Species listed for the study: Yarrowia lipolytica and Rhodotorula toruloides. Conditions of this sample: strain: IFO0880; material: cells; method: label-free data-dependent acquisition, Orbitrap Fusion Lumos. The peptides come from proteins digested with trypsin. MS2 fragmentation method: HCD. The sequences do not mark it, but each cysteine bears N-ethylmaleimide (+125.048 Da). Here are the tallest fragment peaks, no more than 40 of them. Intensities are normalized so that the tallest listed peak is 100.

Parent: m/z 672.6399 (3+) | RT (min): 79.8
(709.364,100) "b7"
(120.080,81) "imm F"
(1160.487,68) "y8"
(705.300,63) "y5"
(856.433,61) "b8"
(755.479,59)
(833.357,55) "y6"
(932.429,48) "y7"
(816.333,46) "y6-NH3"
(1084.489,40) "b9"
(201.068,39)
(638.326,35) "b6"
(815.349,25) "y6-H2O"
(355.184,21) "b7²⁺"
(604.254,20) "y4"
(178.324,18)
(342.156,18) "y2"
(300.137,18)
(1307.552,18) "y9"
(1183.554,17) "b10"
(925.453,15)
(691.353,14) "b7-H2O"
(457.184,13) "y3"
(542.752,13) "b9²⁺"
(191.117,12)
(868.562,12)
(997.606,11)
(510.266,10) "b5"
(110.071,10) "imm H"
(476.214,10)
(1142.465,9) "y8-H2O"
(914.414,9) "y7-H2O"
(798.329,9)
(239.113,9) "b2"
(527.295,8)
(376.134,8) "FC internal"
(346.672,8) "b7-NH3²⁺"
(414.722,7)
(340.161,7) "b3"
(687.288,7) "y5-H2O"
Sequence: THTLGQAFCVQTFDHW
Est. probability: 99%
Formula: C92H126N24O26S
Calculated monoisotopic mass: 2014.8996 Da
Explained intensity: 79%
Cleavages seen: 12 of 15
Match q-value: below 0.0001
Measured neutral mass: 2014.898 Da